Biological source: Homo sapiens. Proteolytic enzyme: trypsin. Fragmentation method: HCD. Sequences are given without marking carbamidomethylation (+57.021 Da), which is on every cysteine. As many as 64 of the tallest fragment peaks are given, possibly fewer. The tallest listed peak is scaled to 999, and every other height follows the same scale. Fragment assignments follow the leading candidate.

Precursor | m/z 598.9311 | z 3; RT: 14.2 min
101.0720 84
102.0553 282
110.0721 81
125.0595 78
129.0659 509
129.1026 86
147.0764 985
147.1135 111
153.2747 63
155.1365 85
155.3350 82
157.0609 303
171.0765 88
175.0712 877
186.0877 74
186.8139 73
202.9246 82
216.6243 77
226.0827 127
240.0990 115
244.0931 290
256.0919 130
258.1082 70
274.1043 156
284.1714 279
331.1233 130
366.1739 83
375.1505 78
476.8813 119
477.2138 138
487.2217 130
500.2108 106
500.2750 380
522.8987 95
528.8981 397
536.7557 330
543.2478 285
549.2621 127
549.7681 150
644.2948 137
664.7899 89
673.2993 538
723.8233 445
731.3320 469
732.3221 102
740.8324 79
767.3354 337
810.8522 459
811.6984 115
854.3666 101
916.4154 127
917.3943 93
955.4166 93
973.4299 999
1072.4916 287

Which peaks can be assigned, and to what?
147.11 y1; 284.17 y2; 543.25 y5; 644.29 y6; 731.33 y7; 366.17 y7++; 916.42 y9; 973.43 y10; 487.22 y10++; 1072.49 y11; 536.76 y11++; 673.30 y14++; 723.82 y15++; 767.34 y16++; 810.85 y17++; 854.37 y18++; 175.07 b2; 129.10 y1-H2O; 955.42 y10-H2O; 664.79 y14-NH3++; 157.06 b2-H2O; 244.09 b3-H2O; 331.12 b4-H2O; 147.08 a2; 186.09 int GQ; 256.09 int GSE-H2O; 274.10 int GSE; 375.15 int TGSE; 101.07 imm Q; 102.06 imm E; 110.07 imm H

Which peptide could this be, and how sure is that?
* SSSSTGSEVGGQSTGSN[Deamidated]HK	almost certain

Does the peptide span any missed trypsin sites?
No.

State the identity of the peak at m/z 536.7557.
The ion observed at m/z 536.7557 is y11++. It represents the last 11 residues (VGGQSTGSNHK), charge 2+.